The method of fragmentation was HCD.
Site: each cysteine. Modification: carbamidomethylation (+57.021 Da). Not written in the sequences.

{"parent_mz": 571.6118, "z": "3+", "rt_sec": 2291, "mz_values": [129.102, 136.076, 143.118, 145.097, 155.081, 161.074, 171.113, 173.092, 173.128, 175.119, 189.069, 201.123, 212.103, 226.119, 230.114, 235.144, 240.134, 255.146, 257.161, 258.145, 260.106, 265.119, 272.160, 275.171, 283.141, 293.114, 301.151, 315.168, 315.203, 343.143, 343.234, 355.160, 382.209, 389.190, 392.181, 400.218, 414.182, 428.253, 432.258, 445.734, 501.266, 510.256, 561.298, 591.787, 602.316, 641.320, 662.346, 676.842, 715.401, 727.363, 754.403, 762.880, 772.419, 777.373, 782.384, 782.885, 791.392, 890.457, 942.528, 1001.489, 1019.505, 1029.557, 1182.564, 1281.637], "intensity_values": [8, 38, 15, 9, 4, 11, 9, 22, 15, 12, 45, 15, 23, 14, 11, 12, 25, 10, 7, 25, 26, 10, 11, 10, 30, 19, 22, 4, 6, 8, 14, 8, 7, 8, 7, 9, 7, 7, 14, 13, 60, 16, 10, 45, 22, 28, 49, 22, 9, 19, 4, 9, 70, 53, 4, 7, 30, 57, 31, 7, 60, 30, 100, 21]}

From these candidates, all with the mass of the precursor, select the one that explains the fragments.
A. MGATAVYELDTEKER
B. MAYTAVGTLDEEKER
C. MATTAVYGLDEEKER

Answer: A

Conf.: 99%
Fragment annotation: 1182.564 (y9), 1019.505 (y8), 890.457 (y7), 777.373 (y6), 662.346 (y5), 591.787 (y9 2+), 189.069 (b2), 136.076 (immonium Y), 791.392 (y14 2+), 641.320 (y10 2+), 260.106 (b3), 240.134 (int EK-H2O), 258.145 (int EK), 212.103 (int GAT-H2O), 676.842 (y11 2+), 173.092 (int AT), 301.151 (int GATA), 1281.637 (y10), 727.363 (y12 2+), 293.114 (int YE), 510.256 (y8 2+), 143.118 (int AV-CO), 432.258 (y3), 445.734 (y7 2+), 175.119 (y1), 230.114 (int GAT), 161.074 (a2), 272.160 (int TAV), 561.298 (y4), 265.119 (int YE-CO), 145.097 (int AT-CO), 762.880 (y13 2+), 171.113 (int AV), 389.190 (y6 2+), 343.143 (b4-H2O), 782.885 (y14-NH3 2+), 1001.489 (y8-H2O), 414.182 (b5-H2O), 392.181 (int VYE), 782.384 (y14-H2O 2+), 155.081 (int AT-H2O)